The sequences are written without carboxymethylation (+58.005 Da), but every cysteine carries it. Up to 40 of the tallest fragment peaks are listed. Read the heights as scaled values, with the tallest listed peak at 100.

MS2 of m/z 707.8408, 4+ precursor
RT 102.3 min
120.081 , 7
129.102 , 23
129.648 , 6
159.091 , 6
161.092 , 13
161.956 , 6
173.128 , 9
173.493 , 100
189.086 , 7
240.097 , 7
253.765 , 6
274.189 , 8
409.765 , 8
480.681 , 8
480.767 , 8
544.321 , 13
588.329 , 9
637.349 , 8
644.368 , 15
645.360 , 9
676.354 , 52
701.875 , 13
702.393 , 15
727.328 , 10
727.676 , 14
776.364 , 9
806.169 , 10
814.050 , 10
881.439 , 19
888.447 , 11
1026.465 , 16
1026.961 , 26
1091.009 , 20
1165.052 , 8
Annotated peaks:
120.081	immonium F
161.092	a2
189.086	b2
274.189	y2
644.368	y11(2+)
701.875	y12(2+)
727.328	y18(3+)
776.364	y19(3+)
814.050	y20(3+)
888.447	y15(2+)
1026.465	y17(2+)
1026.961	y17(2+) M+1
Best match: TSSIIFKCDEDEDIGRPQVFSEVR [90%]
PTMs: only the fixed ones | Chemical formula: C121H190N32O44S | Share of listed intensity explained: 28% | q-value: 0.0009 | Protein: Cation-independent mannose-6-phosphate receptor (IGF2R, P11717) | Position in protein: 1950-1973 | Observed mass: 2827.334 Da

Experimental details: The sample was prepared from Homo sapiens. The sample: material: immortalized podocytes, streptavidin pulldown. The peptides result from digestion with trypsin. Note that the instrument was Orbitrap Fusion.